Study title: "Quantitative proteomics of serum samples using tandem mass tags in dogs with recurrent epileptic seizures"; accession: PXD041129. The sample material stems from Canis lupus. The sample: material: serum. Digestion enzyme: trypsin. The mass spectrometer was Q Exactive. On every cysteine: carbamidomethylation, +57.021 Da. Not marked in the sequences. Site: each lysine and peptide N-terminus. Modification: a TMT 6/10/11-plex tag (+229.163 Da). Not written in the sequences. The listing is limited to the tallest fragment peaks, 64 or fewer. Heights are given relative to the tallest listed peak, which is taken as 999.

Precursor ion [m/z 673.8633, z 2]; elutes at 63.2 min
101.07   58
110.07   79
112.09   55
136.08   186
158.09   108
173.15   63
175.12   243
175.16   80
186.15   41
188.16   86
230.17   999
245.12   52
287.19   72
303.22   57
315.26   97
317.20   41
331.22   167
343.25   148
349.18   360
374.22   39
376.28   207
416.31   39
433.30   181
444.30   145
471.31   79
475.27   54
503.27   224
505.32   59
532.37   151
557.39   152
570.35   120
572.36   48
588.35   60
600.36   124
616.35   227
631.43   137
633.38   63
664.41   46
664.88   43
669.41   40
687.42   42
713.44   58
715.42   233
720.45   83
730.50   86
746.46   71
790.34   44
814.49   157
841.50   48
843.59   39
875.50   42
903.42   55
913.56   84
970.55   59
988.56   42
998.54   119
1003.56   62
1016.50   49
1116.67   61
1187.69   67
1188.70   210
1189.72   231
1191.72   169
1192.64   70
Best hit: TIIYYDSSR
Probability correct: 99%
Mods: only the fixed ones
Monoisotopic mass: 1345.7081 Da
Error: +3.0 ppm
Bonds covered: 6 of 8
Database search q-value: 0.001
Neutral mass: 1345.712 Da
Residues whose order the peaks leave open: Y5-D6
Peak labels:
intact tag	230.17
y3+	349.18
y1+	175.12
Imm-Y	136.08
b1+	331.22
b3+	557.39
b2+	444.30
b6+	998.54
y1-NH3+	158.09
b4+	720.45
a6+	970.55
a1+	303.22
Imm-R-NH3	112.09
y7+	903.42
y2-NH3+	245.12
y8+	1016.50
y6+	790.34
a2+	416.31